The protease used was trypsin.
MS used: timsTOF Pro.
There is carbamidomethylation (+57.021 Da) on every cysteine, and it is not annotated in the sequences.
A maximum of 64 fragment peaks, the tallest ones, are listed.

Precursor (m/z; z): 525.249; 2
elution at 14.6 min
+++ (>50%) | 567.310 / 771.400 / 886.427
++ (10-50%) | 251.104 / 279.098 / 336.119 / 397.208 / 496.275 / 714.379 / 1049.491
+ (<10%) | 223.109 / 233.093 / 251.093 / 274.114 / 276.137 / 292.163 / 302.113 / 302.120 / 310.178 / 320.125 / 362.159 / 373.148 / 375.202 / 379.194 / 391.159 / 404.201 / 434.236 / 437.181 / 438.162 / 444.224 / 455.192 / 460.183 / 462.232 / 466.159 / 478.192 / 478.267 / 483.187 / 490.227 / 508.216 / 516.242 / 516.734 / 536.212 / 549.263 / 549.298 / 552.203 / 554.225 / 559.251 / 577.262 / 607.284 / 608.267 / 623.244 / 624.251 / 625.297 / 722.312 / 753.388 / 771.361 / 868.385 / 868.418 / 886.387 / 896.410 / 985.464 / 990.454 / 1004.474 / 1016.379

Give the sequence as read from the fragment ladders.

For the precursor at m/z 525.249 in charge state 2+, the neutral mass is 1048.483 Da.

y ladder (C-terminus first), start = water + proton (19.018):
y2 310.178: +291.160 = tentatively K + Y, order unknown
y3 397.208: +87.030 = S
y4 496.275: +99.067 = V
y5 567.310: +71.035 = A
y6 714.379: +147.069 = F
y7 771.400: +57.021 = G
y8 886.427: +115.027 = D
MH+ - last y ion: 163.06 = Y

We read the b series from the N-terminus, starting from a proton (1.007):
b2 279.098: +278.091 = tentatively D + Y, or F + M, or M + M(+15.99), order unknown
b3 336.119: +57.021 = G
b4 483.187: +147.068 = F
b5 554.225: +71.038 = A

Reading, N- to C-terminus: YDGFAVS[gap 291.160] (unresolved stretches are given as masses).

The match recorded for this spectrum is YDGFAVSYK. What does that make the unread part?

291.160: YK, 291.158 by calculation
Peptide mass: 1048.487 Da (calculated).

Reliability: high, 99%
Peak annotations: 310.178: y2, 397.208: y3, 496.275: y4, 567.310: y5, 714.379: y6, 771.400: y7, 886.427: y8, 279.098: b2, 336.119: b3, 483.187: b4, 554.225: b5, 292.163: y2-H2O, 379.194: y3-H2O, 478.267: y4-H2O, 549.298: y5-H2O, 753.388: y7-H2O, 868.418: y8-H2O, 536.212: b5-H2O, 722.312: b7-H2O, 251.104: a2, 455.192: a4, 516.242: p-H2O^2, 516.734: p-NH3^2, 1049.491: p, 320.125: internal DGF, 375.202: internal GFAV, 391.159: internal DGFA